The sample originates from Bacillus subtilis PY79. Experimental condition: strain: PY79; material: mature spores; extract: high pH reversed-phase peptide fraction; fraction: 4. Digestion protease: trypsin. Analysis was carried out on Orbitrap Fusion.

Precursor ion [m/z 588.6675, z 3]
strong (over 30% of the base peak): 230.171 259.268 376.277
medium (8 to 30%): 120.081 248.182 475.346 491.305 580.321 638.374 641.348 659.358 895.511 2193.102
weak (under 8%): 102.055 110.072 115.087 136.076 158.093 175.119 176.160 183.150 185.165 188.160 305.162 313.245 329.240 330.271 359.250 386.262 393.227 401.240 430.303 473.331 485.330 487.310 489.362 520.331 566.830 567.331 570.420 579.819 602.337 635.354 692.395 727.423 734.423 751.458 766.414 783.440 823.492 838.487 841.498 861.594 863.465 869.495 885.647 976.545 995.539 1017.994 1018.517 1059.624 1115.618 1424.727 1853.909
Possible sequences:
* EK[TMT6plex]DGPLGSLFDK[TMT6plex] [99%]
Mods: a TMT 6/10/11-plex tag on K2 and a TMT 6/10/11-plex tag on K12
Molecular formula: C74[13C]8H132N16[15N]2O24
Precursor mass error: -3.6 ppm
Intensity explained: 46%
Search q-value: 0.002
Protein's organism: Bacillus subtilis
Measured neutral mass: 1762.981 Da
Fragment matches: 376.28 [y1], 230.17 [intact tag], 638.37 [y3], 491.31 [y2], 641.35 [b4-H2O], 895.51 [y6], 120.08 [F immonium], 659.36 [b4], 751.46 [y4], 602.34 [b3], 841.50 [a6], 838.49 [y5], 487.31 [b2], 995.54 [b8-H2O], 359.25 [y1-NH3], 102.06 [a1], 869.50 [b6]